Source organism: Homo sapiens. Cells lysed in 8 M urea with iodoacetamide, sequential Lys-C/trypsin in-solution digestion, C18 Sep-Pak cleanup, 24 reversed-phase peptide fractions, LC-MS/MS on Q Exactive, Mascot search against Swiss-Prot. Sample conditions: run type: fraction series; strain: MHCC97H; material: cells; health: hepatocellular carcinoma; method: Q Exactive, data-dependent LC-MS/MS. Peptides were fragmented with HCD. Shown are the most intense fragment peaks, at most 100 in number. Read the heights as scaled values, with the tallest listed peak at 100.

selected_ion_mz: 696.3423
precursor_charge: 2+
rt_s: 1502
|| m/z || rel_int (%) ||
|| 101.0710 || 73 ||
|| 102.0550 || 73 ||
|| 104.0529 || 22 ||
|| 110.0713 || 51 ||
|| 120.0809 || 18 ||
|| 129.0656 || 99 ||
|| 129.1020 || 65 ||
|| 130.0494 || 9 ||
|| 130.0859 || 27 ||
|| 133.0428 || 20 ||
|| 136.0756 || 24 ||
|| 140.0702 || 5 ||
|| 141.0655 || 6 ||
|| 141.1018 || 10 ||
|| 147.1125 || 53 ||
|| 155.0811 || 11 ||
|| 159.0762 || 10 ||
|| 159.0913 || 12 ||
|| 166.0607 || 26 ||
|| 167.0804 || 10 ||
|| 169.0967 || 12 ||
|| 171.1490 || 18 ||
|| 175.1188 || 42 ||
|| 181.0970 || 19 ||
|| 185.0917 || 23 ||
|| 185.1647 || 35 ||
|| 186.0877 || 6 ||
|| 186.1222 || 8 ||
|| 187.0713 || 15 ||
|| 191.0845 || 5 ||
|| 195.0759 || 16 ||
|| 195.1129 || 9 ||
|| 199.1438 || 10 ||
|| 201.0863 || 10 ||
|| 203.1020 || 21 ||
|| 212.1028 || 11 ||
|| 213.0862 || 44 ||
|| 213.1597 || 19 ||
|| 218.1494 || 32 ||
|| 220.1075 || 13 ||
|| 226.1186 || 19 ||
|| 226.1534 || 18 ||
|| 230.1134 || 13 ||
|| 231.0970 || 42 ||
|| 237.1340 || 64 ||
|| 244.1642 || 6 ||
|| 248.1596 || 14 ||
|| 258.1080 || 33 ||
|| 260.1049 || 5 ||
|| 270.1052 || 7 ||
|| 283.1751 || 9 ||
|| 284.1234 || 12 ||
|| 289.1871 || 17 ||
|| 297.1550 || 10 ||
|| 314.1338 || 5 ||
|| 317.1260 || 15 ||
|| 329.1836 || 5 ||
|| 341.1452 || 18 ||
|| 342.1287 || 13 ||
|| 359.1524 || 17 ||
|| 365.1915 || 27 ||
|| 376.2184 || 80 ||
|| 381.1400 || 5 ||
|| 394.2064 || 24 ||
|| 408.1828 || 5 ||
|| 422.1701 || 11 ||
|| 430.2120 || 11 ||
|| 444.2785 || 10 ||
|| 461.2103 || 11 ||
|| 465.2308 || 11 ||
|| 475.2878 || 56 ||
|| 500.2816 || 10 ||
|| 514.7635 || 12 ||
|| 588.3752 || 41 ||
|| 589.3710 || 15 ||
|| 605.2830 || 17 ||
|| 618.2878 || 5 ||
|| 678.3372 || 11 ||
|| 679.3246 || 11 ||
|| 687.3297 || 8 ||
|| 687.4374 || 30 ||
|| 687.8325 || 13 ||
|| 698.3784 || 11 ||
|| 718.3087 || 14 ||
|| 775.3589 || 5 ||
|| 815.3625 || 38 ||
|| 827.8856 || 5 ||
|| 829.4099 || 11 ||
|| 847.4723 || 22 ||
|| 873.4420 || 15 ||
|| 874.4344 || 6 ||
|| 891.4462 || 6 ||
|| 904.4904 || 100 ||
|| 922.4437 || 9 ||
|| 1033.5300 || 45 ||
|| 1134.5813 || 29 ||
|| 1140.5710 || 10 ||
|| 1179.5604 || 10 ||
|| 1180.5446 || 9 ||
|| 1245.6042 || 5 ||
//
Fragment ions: 904.4904 = y9, 129.0656 = b2, 376.2184 = y4, 101.0710 = a2, 102.0550 = E immonium, 129.1020 = y1-18, 475.2878 = y5, 147.1125 = y1, 1033.5300 = y10, 588.3752 = y6, 258.1080 = b3, 218.1494 = y2, 687.4374 = y7, 1134.5813 = y11, 130.0859 = y1-17, 847.4723 = y8, 133.0428 = C(cam) immonium, 341.1452 = b4-18, 289.1871 = y3, 359.1524 = b4, 317.1260 = internal GC[Carbamidomethyl]V, 230.1134 = a3, 687.8325 = p-17^2, 430.2120 = internal GC[Carbamidomethyl]VI, 329.1836 = internal VSAA, 1245.6042 = y12-18
Likeliest peptide: GAETEGC[Carbamidomethyl]VIVSAAK
Confidence: 99%
Runners-up: none found
Mods: carbamidomethylation on C7 | Precursor error: -4.4 ppm | Cleavages seen: 12 of 13 | From protein: Bridge-like lipid transfer protein family member 2 (BLTP2, Q14667) | Neutral mass: 1390.670 Da | Stretches of unproven order: G1-A2